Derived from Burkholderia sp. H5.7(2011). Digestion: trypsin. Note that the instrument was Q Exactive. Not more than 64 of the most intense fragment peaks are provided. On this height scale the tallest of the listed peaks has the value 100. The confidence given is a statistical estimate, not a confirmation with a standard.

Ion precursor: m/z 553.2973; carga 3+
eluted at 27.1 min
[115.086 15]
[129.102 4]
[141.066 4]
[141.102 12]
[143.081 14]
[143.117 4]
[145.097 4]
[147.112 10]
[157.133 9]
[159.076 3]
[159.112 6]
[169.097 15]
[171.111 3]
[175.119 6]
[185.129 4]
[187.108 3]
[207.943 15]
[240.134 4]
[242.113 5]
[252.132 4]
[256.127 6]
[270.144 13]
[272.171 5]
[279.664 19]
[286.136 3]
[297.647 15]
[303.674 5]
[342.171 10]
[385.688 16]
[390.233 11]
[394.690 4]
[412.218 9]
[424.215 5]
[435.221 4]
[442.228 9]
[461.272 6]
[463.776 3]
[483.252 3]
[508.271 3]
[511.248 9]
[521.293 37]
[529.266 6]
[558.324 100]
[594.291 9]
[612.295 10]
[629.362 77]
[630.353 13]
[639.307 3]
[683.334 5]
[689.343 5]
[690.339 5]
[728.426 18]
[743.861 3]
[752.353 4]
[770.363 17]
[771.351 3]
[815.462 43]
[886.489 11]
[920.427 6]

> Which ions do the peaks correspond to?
[(147.112, "y1+"), (390.233, "y4+"), (461.272, "y5+"), (558.324, "y6+"), (279.664, "y6++"), (629.362, "y7+"), (728.426, "y8+"), (815.462, "y9+"), (886.489, "y10+"), (143.081, "b2+"), (240.134, "b3+"), (412.218, "b5+"), (129.102, "y1-H2O+"), (187.108, "y4-NH3++"), (115.086, "a2+"), (141.066, "int. AS-H2O"), (141.102, "int. AP-CO"), (143.117, "int. VA-CO"), (159.076, "int. AS"), (169.097, "int. AP"), (171.111, "int. VA"), (252.132, "int. PAT-H2O"), (256.127, "int. PAS"), (270.144, "int. PAT"), (442.228, "int. PATTA")]

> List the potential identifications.
AAPATTASTASVAPASGVK
Match probability: 0.99